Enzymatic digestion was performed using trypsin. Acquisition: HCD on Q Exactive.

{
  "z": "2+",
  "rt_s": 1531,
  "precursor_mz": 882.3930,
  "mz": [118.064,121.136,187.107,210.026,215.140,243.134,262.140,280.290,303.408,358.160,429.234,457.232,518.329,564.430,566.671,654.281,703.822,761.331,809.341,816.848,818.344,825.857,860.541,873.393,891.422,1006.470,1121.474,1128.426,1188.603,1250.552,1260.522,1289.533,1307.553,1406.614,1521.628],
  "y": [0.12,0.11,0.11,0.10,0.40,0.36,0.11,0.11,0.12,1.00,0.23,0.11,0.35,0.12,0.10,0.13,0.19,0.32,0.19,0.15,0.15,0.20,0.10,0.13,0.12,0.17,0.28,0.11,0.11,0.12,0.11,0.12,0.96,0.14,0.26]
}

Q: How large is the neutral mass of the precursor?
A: Mass (neutral) 1762.771 Da, computed as (m/z − 1.00728) × 2.

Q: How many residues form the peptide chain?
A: It has 15 residues.

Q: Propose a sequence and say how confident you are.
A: IEDVGEDDEEDKKDK
Posterior probability: 0.99

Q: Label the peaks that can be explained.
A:
215.140	a2
243.134	b2
262.140	y2
358.160	b3
429.234	a4
457.232	b4
518.329	y4
654.281	y11(2+)
703.822	y12(2+)
761.331	y13(2+)
809.341	b14(2+)
816.848	y14-H2O(2+)
825.857	y14(2+)
873.393	precursor-H2O(2+)
1006.470	y8
1121.474	y9
1250.552	y10
1289.533	y11-H2O
1307.553	y11
1406.614	y12
1521.628	y13

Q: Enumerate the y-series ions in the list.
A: y2, y4, y8, y9, y10, y11, y12, y13 and y14.